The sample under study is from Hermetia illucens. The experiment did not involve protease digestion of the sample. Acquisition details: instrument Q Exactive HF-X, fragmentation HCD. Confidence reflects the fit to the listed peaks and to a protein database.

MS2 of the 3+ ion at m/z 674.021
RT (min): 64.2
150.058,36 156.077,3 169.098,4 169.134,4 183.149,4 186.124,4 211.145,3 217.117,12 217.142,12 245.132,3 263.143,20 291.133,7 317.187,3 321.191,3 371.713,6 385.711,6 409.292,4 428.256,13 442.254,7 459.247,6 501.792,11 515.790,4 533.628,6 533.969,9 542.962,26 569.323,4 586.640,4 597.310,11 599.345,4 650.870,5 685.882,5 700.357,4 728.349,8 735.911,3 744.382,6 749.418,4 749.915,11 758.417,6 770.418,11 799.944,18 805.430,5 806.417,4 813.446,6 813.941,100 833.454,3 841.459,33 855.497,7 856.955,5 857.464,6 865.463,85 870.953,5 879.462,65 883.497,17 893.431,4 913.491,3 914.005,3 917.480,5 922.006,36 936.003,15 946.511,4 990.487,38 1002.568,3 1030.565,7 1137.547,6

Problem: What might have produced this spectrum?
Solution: [+42.0106]-SGKDRLAIFPSRGAQMLM
Assignment confidence: 0.98

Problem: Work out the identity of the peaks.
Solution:
y1: 150.058
internal GK: 186.124
y2-H2O: 245.132
y2: 263.143
b7++: 385.711
b8++: 442.254
b9++: 515.790
internal PSRGAQ: 597.310
b12++: 685.882
b14++: 749.915
b7: 770.418
b15-NH3++: 805.430
b15++: 813.941
b16-NH3++: 870.953
b16++: 879.462
b8: 883.497
y8: 893.431
b17++: 936.003
y9: 990.487
a9: 1002.568
b9: 1030.565
y10: 1137.547

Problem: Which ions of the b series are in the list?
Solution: b7, b8, b9, b12, b14, b15, b16 and b17.

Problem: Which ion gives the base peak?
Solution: The peak at m/z 813.941 is assigned to b15++, which represents the first 15 residues (SGKDRLAIFPSRGAQ), charge 2+.